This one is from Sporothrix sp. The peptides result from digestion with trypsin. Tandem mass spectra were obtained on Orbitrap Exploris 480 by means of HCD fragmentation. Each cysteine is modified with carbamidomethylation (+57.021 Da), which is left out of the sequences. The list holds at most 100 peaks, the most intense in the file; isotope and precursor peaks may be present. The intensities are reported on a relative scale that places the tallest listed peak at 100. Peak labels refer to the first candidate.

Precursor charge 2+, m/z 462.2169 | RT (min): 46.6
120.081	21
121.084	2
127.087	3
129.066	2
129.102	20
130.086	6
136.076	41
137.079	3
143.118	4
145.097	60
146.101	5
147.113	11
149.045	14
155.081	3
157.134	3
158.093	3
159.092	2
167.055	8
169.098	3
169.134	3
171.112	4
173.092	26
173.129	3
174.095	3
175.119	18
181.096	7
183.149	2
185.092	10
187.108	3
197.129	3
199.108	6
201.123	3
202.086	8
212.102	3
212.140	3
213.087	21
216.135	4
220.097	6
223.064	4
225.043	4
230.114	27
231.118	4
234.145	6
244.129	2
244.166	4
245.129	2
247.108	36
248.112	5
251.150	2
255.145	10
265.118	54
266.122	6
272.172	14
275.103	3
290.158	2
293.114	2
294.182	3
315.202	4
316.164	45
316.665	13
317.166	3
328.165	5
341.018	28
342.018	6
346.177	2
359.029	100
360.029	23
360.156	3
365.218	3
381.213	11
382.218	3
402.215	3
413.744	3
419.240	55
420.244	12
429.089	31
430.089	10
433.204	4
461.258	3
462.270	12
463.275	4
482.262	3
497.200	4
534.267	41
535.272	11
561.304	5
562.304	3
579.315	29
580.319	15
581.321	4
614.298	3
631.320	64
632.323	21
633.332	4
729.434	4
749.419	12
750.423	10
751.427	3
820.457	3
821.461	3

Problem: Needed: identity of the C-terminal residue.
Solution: Arginine, i.e. R.

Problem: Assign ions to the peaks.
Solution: 175.119 -> y1 | 272.172 -> y2 | 419.240 -> y3 | 534.267 -> y4 | 631.320 -> y5 | 316.164 -> y5²⁺ | 293.114 -> b2 | 158.093 -> y1-NH3 | 255.145 -> y2-NH3 | 402.215 -> y3-NH3 | 614.298 -> y5-NH3 | 275.103 -> b2-H2O | 265.118 -> a2 | 360.156 -> internal PDF | 120.081 -> F immonium | 136.076 -> Y immonium | 121.084 -> F immonium+i | 137.079 -> Y immonium+i | 266.122 -> a2+i | 316.665 -> y5²⁺+i | 317.166 -> y5²⁺+2i | 420.244 -> y3+i | 535.272 -> y4+i | 632.323 -> y5+i | 633.332 -> y5+2i

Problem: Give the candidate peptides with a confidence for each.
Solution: EYPDFPR
Estimated confidence: probable, 95%
Probably mixed in: TAGLPTFSK (2+, m/z 461.26): 147.113 -> y1 | 173.092 -> b2 | 230.114 -> b3 | 234.145 -> y2 | 381.213 -> y3 | 482.262 -> y4 | 579.315 -> y5 | 749.419 -> y7 | 820.457 -> y8